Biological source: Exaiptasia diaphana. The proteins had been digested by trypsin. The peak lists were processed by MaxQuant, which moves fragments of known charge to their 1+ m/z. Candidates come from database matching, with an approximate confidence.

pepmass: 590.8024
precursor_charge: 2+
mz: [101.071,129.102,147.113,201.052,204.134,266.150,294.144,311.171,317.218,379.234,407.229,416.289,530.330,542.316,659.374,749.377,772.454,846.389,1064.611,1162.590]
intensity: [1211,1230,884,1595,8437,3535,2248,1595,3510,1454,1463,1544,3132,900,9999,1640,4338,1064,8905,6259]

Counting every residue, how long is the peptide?
Its length is 10 residues.

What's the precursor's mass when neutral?
Mass (neutral) 1179.590 Da, computed as (m/z − 1.00728) × 2.

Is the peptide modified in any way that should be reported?
Yes - phosphorylation on S2.

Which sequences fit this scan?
{"QS[Phospho]LLENVLGK": "very strong"}

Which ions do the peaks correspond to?
147.113 = y1; 204.134 = y2; 317.218 = y3; 416.289 = y4; 530.330 = y5; 659.374 = y6; 772.454 = y7; 129.102 = y1-H2O; 311.171 = b3-H3PO4; 101.071 = a1

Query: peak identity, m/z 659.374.
At m/z 659.374 the ion is y6, which denotes the last 6 residues (ENVLGK), charge 1+.

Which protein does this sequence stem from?
Uncharacterized protein (A0A913Y8I1), residues 29 to 38 (shared; other genes: 1).

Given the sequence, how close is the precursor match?
Since the calculated m/z is 590.8023, the error works out to +0.2 ppm.

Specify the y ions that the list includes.
y1, y2, y3, y4, y5, y6 and y7.